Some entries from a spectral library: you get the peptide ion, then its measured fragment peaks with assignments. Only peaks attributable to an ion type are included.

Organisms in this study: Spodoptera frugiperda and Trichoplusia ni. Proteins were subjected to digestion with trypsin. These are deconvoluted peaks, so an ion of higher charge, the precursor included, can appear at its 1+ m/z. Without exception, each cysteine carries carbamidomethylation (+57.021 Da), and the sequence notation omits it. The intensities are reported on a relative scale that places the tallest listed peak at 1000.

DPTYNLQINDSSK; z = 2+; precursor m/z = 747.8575
(136.076, 93) <imm Y>
(147.112, 77) <y1>
(185.092, 353) <a2>
(213.087, 133) <b2>
(278.113, 91) <int YN>
(296.123, 472) <b3-H2O>
(314.134, 510) <b3>
(321.177, 123) <y3>
(436.204, 90) <y4>
(459.185, 82) <b4-H2O>
(550.247, 427) <y5>
(663.331, 500) <y6>
(774.364, 141) <y7-NH3>
(791.394, 289) <y7>
(904.466, 539) <y8>
(1018.521, 1000) <y9>
(1181.589, 418) <y10>
(1282.609, 460) <y11>
Confidence in the match: 0.99